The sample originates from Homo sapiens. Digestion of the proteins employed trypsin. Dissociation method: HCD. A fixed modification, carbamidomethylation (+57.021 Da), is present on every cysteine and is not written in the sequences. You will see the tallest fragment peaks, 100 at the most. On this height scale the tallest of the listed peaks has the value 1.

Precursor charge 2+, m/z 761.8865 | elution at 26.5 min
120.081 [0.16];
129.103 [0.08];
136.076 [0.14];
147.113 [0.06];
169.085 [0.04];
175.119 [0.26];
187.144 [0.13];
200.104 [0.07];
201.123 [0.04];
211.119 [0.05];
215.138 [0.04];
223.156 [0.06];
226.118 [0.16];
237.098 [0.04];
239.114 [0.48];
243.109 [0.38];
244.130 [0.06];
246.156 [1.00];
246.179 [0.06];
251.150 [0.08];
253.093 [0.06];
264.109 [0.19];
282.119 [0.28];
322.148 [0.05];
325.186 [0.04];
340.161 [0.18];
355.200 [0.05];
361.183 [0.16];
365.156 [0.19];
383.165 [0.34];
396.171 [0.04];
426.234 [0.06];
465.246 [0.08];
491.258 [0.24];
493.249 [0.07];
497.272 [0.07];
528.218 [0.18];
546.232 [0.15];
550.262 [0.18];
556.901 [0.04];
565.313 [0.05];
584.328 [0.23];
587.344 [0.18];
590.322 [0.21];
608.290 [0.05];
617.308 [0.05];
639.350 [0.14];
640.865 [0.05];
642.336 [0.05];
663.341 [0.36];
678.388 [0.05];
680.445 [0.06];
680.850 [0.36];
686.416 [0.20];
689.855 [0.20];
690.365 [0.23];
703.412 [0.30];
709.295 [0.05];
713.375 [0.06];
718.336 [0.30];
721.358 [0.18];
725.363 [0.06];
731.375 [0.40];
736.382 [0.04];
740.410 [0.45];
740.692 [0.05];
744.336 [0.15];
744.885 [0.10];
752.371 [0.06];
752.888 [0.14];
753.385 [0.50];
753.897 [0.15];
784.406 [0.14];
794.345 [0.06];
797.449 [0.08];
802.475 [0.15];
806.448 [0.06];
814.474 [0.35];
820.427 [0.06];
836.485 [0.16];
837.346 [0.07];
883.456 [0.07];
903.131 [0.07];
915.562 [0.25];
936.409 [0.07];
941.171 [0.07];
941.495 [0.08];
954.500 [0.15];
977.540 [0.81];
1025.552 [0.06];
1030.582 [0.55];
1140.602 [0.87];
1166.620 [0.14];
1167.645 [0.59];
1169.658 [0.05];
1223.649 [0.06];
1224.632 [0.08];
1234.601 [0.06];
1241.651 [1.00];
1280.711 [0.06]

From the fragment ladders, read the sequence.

The precursor ion (m/z 761.8865, charge 2+) has a neutral mass of 1521.758 Da.

Here is the y series, read from the C-terminus and starting from water plus a proton (19.018):
y1 175.119: +156.101 = R
y2 246.156: +71.037 = A
y3 361.183: +115.027 = D
y5 587.344: +226.161 = a gap consistent with L/I + L/I
y6 686.416: +99.072 = V
y7 814.474: +128.058 = Q
y8 977.540: +163.066 = Y
y9 1140.602: +163.062 = Y
y10 1241.651: +101.049 = T
Final y -> MH+: 281.11 = a gap (residues unknown)

Beginning at a proton (1.007), read the b ions from the N-terminus:
b ion 282.119: +281.112 = a gap (residues unknown)
b ion 383.165: +101.046 = T
b ion 546.232: +163.067 = Y
b ion 709.295: +163.063 = Y
b ion 837.346: +128.051 = Q
b ion 936.409: +99.063 = V

Together the steps give <281.112>TYYQV<226.161>DAR, with each open stretch written as its mass.

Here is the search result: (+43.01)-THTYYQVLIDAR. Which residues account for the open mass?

- (+43.01)-TH: calculated 281.112, observed 281.112
- LI: calculated 226.168, observed 226.161
The peptide's calculated mass is 1521.758 Da.

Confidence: 99%
Explained peaks: imm(Y) at 136.076, y1 at 175.119, internal-HT-CO at 211.119, internal-HT at 239.114, y2 at 246.156, b2-H2O at 264.109, b2 at 282.119, y3 at 361.183, b3-H2O at 365.156, b3 at 383.165, b4-H2O at 528.218, b4 at 546.232, y5 at 587.344, y11-H2O^2 at 680.850, y6 at 686.416, y11^2 at 689.855, b5 at 709.295, prec-H2O^2 at 752.888, prec-NH3^2 at 753.385, y7-NH3 at 797.449, y7 at 814.474, b6 at 837.346, b7 at 936.409, y8 at 977.540, y9 at 1140.602, y10-H2O at 1223.649, y10-NH3 at 1224.632, y10 at 1241.651